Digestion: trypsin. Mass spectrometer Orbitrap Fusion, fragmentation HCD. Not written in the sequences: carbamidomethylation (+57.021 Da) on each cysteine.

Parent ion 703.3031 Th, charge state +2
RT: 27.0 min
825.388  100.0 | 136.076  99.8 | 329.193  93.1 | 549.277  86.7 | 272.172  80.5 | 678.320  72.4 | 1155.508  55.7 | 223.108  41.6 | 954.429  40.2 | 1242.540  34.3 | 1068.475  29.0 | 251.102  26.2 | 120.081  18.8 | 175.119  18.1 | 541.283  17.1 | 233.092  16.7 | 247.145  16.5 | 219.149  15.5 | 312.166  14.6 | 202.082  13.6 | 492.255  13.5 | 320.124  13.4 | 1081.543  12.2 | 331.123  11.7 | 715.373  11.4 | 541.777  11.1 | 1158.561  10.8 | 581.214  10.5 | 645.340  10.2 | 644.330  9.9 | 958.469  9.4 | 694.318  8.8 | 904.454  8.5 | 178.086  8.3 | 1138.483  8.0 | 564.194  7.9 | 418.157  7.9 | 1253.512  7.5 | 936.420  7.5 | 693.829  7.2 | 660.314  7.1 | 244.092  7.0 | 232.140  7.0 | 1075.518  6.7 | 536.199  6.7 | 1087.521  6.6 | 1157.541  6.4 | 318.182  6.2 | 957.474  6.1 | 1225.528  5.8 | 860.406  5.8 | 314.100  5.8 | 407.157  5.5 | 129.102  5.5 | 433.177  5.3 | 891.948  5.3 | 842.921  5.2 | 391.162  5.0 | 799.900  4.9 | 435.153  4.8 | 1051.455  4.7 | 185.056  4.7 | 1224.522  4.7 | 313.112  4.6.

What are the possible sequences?
YSSNEFEGYPGR [0.99]

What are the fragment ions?
120.081 (imm. F); 136.076 (imm. Y); 175.119 (y1); 202.082 (internal SN); 223.108 (a2); 232.140 (y2); 233.092 (b2-18); 244.092 (internal NE); 251.102 (b2); 312.166 (y3-17); 313.112 (internal SNE-18); 320.124 (b3-18); 329.193 (y3); 331.123 (internal SNE); 391.162 (internal NEF); 418.157 (internal SSNE); 435.153 (b4-17); 492.255 (y4); 549.277 (y5); 564.194 (b5-17); 581.214 (b5); 660.314 (y6-18); 678.320 (y6); 825.388 (y7); 936.420 (y8-18); 954.429 (y8); 1051.455 (y9-17); 1068.475 (y9); 1138.483 (y10-17); 1155.508 (y10); 1224.522 (y11-18); 1225.528 (y11-18 M+1); 1242.540 (y11)

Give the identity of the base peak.
mz=825.388; ion=y7; description=the last 7 residues (FEGYPGR), charge 1+

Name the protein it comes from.
Fibroblast activation protein (Fap, A0A9K3Y732), residues 410 to 421.